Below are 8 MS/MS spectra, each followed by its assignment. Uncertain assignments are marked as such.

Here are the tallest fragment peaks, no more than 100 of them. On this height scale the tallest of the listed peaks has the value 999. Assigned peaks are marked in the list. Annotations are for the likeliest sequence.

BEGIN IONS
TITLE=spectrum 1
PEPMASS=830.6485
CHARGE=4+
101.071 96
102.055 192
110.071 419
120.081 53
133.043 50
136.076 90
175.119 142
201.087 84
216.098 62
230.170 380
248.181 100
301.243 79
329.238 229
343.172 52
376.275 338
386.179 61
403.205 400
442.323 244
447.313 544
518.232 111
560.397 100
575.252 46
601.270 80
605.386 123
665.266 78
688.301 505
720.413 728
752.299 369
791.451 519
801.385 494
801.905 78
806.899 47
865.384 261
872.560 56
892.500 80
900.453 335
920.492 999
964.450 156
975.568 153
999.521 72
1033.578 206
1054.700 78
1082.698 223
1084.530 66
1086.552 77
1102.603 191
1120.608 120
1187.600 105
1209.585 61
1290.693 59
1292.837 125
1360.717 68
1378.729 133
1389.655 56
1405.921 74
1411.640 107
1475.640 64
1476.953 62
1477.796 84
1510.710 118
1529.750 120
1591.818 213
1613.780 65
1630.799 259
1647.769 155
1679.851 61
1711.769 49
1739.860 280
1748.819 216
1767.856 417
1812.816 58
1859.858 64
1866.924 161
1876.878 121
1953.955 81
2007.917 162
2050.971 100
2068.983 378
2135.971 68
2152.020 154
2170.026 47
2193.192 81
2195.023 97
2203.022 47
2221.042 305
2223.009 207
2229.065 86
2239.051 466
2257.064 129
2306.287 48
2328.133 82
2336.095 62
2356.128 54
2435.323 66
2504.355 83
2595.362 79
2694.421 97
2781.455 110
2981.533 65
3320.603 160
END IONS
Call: no confident match

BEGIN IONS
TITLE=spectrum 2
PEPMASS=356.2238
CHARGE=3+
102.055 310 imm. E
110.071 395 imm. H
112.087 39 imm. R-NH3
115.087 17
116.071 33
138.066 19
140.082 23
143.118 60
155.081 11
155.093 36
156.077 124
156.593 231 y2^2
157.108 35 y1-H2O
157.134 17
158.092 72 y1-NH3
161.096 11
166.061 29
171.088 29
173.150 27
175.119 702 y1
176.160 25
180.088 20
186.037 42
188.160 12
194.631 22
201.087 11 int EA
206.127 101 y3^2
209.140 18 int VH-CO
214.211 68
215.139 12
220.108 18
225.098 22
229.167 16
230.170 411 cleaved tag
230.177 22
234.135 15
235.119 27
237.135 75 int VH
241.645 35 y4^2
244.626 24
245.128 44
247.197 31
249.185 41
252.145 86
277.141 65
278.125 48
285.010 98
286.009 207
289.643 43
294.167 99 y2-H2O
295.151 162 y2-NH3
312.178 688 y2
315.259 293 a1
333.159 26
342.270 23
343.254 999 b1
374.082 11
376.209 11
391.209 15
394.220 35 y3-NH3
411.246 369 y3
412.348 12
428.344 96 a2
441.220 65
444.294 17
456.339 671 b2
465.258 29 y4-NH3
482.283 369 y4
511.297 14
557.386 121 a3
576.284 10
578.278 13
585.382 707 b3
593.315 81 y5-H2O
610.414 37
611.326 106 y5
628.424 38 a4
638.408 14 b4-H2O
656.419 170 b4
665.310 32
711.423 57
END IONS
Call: (tmt)-LLEAVHR, probability 90%

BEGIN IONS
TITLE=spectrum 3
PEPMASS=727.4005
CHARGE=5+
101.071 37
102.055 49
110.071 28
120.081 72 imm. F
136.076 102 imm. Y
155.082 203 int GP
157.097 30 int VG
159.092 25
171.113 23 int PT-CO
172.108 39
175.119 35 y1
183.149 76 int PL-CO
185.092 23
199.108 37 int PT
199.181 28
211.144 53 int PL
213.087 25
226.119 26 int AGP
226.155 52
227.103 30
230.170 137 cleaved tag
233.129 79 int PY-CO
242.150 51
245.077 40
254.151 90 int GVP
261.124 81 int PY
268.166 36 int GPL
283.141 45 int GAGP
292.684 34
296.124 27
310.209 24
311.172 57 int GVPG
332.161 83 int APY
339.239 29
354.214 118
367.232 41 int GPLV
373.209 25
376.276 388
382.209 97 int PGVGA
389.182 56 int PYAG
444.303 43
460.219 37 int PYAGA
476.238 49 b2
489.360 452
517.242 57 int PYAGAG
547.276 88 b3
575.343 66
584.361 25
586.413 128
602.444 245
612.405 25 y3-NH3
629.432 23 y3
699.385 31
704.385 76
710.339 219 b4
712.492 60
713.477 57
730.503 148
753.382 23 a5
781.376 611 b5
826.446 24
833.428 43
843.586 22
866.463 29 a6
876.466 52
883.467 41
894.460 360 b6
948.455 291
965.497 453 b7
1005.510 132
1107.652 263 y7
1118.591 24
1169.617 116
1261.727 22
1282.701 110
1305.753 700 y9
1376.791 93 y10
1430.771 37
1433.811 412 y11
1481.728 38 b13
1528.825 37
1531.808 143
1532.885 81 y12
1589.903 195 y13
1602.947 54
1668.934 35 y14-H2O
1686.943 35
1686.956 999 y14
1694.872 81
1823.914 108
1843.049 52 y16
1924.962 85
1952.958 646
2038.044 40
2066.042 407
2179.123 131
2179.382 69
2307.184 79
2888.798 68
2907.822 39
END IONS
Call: (tmt)-MDAYALAPYAGAGPLVGVPGVGAPTPFSFPK(tmt)R, probability 99%

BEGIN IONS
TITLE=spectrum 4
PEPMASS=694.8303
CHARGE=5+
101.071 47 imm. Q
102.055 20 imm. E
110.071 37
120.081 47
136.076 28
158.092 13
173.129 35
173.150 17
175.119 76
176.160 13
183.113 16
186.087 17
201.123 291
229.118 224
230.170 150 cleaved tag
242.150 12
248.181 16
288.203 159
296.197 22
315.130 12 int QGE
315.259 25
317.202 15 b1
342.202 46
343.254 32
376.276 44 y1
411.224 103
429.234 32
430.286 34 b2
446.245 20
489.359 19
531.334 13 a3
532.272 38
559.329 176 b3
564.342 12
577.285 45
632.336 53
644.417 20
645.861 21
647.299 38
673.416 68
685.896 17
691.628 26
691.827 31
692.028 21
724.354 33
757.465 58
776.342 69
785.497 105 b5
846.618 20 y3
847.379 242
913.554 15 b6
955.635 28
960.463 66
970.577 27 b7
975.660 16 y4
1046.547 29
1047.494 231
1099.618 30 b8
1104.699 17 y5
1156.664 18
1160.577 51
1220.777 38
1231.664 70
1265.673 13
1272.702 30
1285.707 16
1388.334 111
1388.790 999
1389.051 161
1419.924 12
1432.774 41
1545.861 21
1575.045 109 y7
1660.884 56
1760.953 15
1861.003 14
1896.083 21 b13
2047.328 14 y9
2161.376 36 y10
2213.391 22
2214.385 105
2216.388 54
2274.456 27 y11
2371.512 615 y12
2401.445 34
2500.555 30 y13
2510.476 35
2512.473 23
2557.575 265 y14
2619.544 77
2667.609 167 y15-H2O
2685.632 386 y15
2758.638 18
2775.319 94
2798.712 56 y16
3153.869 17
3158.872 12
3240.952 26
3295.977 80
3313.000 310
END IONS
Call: (tmt)-SLELIQGEPLNK(tmt)DK(tmt)IEELK(tmt)K(tmt), probability 99%

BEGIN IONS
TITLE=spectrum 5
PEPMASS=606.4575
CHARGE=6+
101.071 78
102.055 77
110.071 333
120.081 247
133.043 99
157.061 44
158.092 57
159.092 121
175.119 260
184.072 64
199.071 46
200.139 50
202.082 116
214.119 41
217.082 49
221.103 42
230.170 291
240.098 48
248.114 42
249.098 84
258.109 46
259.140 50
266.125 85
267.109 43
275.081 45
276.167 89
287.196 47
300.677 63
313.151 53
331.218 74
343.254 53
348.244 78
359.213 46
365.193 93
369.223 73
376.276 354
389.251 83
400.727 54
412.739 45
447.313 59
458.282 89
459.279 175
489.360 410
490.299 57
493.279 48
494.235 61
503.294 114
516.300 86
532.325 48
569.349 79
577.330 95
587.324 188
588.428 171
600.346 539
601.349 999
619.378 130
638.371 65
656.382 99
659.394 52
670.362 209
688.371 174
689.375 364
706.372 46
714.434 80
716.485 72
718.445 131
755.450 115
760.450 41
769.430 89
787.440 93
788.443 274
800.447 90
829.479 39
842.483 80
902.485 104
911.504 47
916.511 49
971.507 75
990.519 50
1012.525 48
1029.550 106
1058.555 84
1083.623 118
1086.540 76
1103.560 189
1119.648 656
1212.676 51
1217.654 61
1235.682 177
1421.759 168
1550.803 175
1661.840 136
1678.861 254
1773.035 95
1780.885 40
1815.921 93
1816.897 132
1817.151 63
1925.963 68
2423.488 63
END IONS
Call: unknown

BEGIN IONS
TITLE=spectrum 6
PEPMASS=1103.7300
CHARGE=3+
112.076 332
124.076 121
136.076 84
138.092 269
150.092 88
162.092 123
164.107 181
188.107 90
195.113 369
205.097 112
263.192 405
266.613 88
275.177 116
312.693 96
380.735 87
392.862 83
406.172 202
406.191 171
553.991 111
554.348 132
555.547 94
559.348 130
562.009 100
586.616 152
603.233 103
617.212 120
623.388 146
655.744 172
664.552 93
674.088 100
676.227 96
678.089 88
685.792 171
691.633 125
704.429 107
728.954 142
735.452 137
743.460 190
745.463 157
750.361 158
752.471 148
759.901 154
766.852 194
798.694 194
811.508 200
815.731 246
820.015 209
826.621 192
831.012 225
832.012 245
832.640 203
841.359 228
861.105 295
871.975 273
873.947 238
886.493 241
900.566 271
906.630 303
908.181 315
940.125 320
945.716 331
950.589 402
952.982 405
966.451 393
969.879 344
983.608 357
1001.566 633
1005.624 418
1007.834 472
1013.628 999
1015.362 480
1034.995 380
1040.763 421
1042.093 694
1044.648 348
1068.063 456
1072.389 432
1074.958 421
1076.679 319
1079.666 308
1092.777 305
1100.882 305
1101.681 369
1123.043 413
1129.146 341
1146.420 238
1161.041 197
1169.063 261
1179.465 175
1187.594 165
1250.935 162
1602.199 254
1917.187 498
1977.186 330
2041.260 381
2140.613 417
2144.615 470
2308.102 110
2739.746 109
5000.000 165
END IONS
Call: none found

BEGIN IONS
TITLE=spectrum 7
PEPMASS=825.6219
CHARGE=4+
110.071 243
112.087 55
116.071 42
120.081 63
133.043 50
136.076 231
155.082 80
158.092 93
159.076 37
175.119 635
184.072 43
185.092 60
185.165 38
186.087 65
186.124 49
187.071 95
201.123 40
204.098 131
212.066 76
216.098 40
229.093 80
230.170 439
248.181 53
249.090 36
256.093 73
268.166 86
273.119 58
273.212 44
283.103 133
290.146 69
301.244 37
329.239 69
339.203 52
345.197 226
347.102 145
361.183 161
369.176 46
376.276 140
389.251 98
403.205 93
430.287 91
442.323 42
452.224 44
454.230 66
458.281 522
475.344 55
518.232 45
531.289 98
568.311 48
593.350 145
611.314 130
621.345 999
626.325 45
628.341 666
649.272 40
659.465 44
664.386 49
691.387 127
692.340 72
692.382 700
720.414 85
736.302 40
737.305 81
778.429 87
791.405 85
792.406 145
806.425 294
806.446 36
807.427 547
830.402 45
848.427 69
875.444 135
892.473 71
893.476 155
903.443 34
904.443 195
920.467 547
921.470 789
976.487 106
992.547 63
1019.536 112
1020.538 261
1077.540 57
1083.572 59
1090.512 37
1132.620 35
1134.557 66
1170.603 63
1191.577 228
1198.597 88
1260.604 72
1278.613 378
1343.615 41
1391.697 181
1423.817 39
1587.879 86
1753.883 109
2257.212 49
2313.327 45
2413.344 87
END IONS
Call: no peptide assigned

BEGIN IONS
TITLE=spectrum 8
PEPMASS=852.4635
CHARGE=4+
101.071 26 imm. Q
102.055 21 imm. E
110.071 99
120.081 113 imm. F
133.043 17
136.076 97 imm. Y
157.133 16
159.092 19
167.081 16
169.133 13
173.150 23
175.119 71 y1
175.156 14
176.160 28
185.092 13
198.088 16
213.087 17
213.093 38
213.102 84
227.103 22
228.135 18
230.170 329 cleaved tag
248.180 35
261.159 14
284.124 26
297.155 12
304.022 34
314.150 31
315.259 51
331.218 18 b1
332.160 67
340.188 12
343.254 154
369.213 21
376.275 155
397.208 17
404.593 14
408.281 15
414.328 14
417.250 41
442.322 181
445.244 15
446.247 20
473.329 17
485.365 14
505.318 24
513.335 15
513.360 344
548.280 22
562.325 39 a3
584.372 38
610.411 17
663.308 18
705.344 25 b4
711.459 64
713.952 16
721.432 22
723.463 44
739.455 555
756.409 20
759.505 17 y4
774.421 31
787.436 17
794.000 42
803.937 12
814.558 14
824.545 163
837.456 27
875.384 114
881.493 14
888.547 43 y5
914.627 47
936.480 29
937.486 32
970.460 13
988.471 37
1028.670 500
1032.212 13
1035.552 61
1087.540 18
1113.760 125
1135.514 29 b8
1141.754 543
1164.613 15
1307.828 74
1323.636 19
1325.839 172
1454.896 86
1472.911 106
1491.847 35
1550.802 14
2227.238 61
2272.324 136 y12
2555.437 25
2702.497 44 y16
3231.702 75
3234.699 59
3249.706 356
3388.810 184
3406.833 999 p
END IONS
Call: (tmt)-TMQDSVEDFK(tmt)TK(tmt)YEEEINK(tmt)R, probability 80%; anything else, probability 20%

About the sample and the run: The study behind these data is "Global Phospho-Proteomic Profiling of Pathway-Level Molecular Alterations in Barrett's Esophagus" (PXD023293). Sample species: Homo sapiens. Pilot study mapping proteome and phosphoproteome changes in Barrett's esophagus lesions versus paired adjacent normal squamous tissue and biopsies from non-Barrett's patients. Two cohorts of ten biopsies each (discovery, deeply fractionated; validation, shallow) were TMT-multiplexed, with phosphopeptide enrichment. The proteins had been digested by trypsin. The spectra were recorded on Q Exactive HF-X. Fragment m/z values are singly charged equivalents where a charge could be assigned, and as recorded otherwise.